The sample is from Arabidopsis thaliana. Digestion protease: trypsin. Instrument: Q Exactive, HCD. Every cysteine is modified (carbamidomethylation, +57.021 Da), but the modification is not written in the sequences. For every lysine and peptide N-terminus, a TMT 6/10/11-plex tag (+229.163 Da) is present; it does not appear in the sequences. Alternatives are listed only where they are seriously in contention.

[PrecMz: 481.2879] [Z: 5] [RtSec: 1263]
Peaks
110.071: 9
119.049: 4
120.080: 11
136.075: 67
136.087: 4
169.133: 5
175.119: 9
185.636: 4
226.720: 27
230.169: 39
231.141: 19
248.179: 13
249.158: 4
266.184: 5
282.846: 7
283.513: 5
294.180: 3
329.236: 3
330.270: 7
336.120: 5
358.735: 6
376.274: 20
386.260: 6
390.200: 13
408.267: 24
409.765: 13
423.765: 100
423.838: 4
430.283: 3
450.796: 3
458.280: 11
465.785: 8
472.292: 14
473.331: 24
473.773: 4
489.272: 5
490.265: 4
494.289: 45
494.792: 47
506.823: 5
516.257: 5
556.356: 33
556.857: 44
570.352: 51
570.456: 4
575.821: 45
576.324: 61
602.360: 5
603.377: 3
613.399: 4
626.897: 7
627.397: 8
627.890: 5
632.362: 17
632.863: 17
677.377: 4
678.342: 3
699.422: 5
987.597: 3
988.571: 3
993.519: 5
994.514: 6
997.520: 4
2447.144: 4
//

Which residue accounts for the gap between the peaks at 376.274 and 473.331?
They sit 97.057 apart, and that matches proline (P) (residue mass 97.053).

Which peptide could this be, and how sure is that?
* CVKPPVIYGDVSRPK, 99%

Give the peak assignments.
[(136.075, "Y immonium"), (230.169, "cleaved tag"), (294.180, "internal-PPV"), (336.120, "internal-YGD"), (358.735, "y4++"), (376.274, "y1"), (390.200, "b1"), (408.267, "y5++"), (423.765, "b3++"), (465.785, "y6++"), (472.292, "b4++"), (473.331, "y2"), (489.272, "b2"), (494.289, "y7++"), (494.792, "y7++ isotope"), (570.352, "b6++"), (575.821, "y8++"), (576.324, "y8++ isotope"), (626.897, "b7++"), (627.397, "b7++ isotope"), (627.890, "b7++ 2nd isotope"), (632.362, "y9++"), (632.863, "y9++ isotope"), (699.422, "y4-NH3")]

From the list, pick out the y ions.
y1, y2, y4, y5, y6, y7, y8 and y9.

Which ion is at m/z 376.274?
The identity of the m/z 376.274 peak is y1: the last residue (K), charge 1+.

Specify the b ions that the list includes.
b1, b2, b3, b4, b6 and b7.

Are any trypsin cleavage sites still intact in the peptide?
None were missed.